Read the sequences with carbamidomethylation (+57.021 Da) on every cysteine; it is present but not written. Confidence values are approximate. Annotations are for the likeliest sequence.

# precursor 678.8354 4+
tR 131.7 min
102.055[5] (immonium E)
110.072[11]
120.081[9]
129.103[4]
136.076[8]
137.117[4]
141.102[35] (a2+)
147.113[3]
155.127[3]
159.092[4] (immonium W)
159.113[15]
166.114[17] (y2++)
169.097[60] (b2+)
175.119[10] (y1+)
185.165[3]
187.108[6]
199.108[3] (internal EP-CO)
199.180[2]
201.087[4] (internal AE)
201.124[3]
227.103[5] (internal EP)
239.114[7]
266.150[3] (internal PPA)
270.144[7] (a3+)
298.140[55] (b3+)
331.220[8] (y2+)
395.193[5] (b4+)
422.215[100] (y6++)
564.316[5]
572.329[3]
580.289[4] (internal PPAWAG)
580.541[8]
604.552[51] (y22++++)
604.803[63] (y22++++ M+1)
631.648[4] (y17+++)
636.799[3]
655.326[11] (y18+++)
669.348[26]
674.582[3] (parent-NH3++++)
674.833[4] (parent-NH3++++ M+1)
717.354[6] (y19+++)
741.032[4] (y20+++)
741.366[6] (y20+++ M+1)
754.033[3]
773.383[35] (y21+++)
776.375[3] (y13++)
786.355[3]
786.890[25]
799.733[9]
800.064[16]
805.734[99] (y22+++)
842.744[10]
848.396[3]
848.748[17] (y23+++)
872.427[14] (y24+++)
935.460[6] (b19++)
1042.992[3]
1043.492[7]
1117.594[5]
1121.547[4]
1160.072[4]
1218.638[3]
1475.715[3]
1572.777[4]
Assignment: PAEPPAWAGGARPGPGVWDPNWDRR
Match confidence: 99%
Next best: none found
PTMs: none
Chemical formula: C123H174N38O33
Share of listed intensity explained: 74%
Cleavages seen: 12 of 24
Protein match: Serine/threonine-protein phosphatase PGAM5, mitochondrial (PGAM5, Q96HS1)
Position in protein: 41-65
Measured neutral mass: 2711.312 Da

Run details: This one is from Homo sapiens. Sample details: material: cells; strain: 143B.TK- and its rho0 derivative (mixed); method: SILAC labelling, Q Exactive; silac mix: rho0 cells versus parental 143B.TK- cells. Digestion: trypsin. Fragmented by HCD.